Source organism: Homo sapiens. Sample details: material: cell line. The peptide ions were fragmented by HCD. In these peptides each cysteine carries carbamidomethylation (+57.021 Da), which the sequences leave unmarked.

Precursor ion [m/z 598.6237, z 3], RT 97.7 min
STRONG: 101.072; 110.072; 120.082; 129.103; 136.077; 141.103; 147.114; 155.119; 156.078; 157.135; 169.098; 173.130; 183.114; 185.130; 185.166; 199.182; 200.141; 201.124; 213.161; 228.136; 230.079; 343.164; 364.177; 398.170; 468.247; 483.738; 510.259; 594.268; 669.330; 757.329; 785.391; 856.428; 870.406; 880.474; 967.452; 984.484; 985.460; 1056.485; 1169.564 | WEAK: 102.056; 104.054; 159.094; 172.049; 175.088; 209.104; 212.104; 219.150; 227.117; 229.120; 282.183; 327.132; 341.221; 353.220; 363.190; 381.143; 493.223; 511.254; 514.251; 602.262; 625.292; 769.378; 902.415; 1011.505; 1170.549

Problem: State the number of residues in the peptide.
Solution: 16 amino acid residues.

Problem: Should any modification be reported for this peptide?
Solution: The answer is no.

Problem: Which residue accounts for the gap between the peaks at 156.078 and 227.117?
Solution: For a gap of 71.039, the match is alanine (A), with residue mass 71.037.

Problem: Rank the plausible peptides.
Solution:
1. NIDNPALADIYTEHAH [confident]

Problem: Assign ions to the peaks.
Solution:
  102.06 Imm-E
  110.07 Imm-H
  136.08 Imm-Y
  156.08 y1
  200.14 a2
  209.10 y2-H2O
  227.12 y2
  228.14 b2
  282.18 internal PAL
  327.13 internal DNP
  343.16 b3
  353.22 internal PALA
  364.18 y3
  398.17 internal DNPA
  468.25 internal PALAD
  493.22 y4
  594.27 y5
  625.29 b6
  669.33 y12++
  757.33 y6
  870.41 y7
  967.45 y8-H2O
  985.46 y8
  1056.49 y9
  1169.56 y10